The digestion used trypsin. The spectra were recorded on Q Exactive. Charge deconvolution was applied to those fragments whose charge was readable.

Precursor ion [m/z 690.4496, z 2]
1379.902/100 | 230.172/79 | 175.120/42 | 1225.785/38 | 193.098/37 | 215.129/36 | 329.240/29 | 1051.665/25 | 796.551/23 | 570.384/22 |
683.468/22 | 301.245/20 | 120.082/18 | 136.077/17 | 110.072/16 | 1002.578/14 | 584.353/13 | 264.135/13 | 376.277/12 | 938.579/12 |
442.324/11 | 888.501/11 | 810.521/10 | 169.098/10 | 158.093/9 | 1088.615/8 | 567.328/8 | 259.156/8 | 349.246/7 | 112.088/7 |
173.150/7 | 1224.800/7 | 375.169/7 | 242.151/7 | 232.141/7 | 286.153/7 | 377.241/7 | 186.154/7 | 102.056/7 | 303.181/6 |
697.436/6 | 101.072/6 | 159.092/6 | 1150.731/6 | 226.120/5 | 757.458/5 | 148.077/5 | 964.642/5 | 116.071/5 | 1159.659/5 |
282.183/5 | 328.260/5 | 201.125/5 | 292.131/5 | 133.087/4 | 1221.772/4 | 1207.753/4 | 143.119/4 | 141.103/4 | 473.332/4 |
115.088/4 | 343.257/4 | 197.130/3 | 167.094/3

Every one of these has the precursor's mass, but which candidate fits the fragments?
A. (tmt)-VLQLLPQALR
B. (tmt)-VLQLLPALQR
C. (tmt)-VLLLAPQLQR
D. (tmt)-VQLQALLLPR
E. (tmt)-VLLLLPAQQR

Choice B, (tmt)-VLQLLPALQR. The b and y ions that match come to 11 for A, 13 for B, 7 for C, 5 for D and 6 for E.

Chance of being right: 0.99
What each peak is: 101.072 Imm-Q | 112.088 Imm-R-NH3 | 158.093 y_1-NH3+ | 175.120 y_1+ | 230.172 intact tag | 282.183 int LPA | 286.153 y_2-NH3+ | 301.245 a_1+ | 303.181 y_2+ | 329.240 b_1+ | 442.324 b_2+ | 567.328 y_5-NH3+ | 570.384 b_3+ | 584.353 y_5+ | 683.468 b_4+ | 697.436 y_6+ | 796.551 b_5+ | 810.521 y_7+ | 938.579 y_8+ | 964.642 b_7+ | 1051.665 y_9+ | 1379.902 precursor+